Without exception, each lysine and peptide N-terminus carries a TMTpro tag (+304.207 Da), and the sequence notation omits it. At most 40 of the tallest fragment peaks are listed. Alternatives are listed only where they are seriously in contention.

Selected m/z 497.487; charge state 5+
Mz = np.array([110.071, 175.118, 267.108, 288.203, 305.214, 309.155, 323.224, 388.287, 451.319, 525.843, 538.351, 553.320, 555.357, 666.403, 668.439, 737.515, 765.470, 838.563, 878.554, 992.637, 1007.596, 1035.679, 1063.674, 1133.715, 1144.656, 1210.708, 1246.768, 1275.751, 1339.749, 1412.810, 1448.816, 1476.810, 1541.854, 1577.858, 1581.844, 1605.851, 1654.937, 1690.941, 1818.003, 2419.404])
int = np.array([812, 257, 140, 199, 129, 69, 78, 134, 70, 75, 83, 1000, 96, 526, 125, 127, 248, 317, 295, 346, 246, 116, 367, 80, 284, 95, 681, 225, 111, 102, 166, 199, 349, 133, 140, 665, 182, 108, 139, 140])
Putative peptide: KTPGAM(+15.99)EHELVLHQLR (prob. 90%) / KTP(+15.99)GAMEHELVLHQLR (prob. 10%)
Explained intensity: 82%; Precursor neutral mass: 2482.399 Da; Order not fixed by the main ion series: P3-G4, H13-Q14
Fragment annotation for the first candidate: {"y4": 553.320, "imm. H": 110.071, "b9": 1605.851, "y5": 666.403, "b5": 1063.674, "b9-CH4SO": 1541.854, "b4": 992.637, "b2": 838.563, "y7": 878.554, "y9": 1144.656, "y1": 175.118, "y6": 765.470, "y8": 1007.596, "b7-CH4SO": 1275.751, "y2": 288.203, "b8": 1476.810, "b10-CH4SO": 1654.937, "a8": 1448.816, "y14-CH4SO": 1581.844, "internal EH": 267.108, "b11": 1818.003, "a9": 1577.858, "intact tag": 305.214, "b1": 737.515, "a5": 1035.679, "b7": 1339.749, "b8-CH4SO": 1412.810, "b6": 1210.708}

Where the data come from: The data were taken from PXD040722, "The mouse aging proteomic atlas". This one is from Mus musculus. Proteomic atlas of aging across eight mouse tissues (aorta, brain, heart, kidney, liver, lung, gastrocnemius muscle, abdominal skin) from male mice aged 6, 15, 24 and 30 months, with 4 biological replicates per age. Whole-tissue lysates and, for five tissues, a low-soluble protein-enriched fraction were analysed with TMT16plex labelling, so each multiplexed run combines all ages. Experimental condition: strain: C57BL/6J; genotype: wild type; mixed in run: ages 6, 15, 24 and 30 months. Proteolysis was carried out with trypsin. Tandem mass spectra were obtained on Orbitrap Fusion Lumos.